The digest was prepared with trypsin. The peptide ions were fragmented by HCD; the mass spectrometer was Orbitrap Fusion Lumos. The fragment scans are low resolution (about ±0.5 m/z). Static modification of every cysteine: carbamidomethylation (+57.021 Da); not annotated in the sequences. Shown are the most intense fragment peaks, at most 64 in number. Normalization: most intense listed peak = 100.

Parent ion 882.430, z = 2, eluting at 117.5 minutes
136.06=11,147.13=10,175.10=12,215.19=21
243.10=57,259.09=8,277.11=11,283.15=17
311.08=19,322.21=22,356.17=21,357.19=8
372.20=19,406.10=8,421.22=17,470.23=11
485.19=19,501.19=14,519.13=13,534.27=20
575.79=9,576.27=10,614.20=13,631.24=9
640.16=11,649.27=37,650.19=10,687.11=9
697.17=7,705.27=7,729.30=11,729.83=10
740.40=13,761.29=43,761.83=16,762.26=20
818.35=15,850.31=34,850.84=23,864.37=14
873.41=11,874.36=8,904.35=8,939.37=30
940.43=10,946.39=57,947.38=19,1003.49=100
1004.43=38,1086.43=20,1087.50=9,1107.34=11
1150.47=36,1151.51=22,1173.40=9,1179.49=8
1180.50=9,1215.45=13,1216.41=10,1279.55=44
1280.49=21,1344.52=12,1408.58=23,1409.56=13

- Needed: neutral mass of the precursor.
  A neutral mass of 1762.845 Da follows from (m/z − 1.00728) × 2.

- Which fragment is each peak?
  - 175.10: y1
- 215.19: a2
- 243.10: b2
- 322.21: y2
- 356.17: b3
- 421.22: y3
- 485.19: b4
- 534.27: y4
- 575.79: y10++
- 614.20: b5
- 631.24: y5-H2O or y11-H2O++
- 640.16: y11++
- 649.27: y5
- 650.19: y5 13C
- 705.27: y12++
- 761.29: b6
- 818.35: b7
- 873.41: precursor-H2O++
- 946.39: y8
- 947.38: y8 13C
- 1003.49: y9
- 1004.43: y9 13C
- 1150.47: y10
- 1151.51: y10 13C
- 1279.55: y11
- 1280.49: y11 13C
- 1408.58: y12
- 1409.56: y12 13C

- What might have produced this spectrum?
  IELEEM[+15.9949]GPSLDLVM[+15.9949]R
How sure: confident, 99%
Lower-ranked matches: -

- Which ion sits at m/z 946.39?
  The peak at m/z 946.39 is y8: the last 8 residues (PSLDLVMR), charge 1+.

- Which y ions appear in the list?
  y1, y2, y3, y4, y5, y8, y9, y10, y11 and y12.

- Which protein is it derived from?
  Ribosome production factor 2 homolog (Rpf2, Q9JJ80), residues 212 to 226.

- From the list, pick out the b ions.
  b2, b3, b4, b5, b6 and b7.